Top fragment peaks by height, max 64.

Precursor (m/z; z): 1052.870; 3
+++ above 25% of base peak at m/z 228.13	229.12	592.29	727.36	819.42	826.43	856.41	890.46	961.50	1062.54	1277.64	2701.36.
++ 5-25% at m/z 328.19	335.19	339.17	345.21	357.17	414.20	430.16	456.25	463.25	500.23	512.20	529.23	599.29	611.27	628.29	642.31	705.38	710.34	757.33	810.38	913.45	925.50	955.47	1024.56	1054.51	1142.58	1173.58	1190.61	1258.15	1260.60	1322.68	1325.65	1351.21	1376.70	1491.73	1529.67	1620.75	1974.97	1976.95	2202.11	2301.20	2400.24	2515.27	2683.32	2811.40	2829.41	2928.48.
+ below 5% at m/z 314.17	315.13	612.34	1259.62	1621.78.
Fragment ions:
y3: 335.19
y4: 463.25
y5: 592.29
y6: 705.38
y7: 819.42
y8: 890.46
y9: 961.50
y10: 1062.54
y11: 1190.61
y12: 1277.64
y13: 1376.70
y14: 1491.73
y19: 1974.97
y21: 2202.11
y22: 2301.20
y23: 2400.24
y24: 2515.27
y24++: 1258.15
y25++: 1322.68
y26: 2701.36
y27: 2829.41
y28: 2928.48
b2: 229.12
b3: 328.19
b4: 456.25
b6: 642.31
b7: 757.33
b8: 856.41
b9: 955.47
y11-NH3: 1173.58
y12-H2O: 1259.62
y12-NH3: 1260.60
y22-NH3++: 1142.58
y26-H2O: 2683.32
y27-H2O: 2811.40
int VQ: 228.13
int DVV: 314.17
int QGE: 315.13
int EVQ-H2O: 339.17
int EVQ: 357.17
int EVQG: 414.20
int QGED: 430.16
First choice: VEVQGEDVVVKGPSLEDVSQTAANIEQSTK, near certain, 99%
Modifications: none
Chemical formula: C133H222N36O52
Theoretical neutral mass: 3155.5834 Da
Explained intensity: 81%
Bond coverage: 21 of 29
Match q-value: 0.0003
Protein match: Large ribosomal subunit protein uL6 (rpl6p, A0A060HGG4)
Organism: Nitrososphaera viennensis
Stretches of unproven order: V1-E2, V10-K11, G12-E16, S28-K30

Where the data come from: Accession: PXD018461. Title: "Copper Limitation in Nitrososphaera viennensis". The sample was obtained from Nitrososphaera viennensis EN76. The digestion used trypsin. MS used: Q Exactive Plus. These are deconvoluted peaks, so an ion of higher charge, the precursor included, can appear at its 1+ m/z.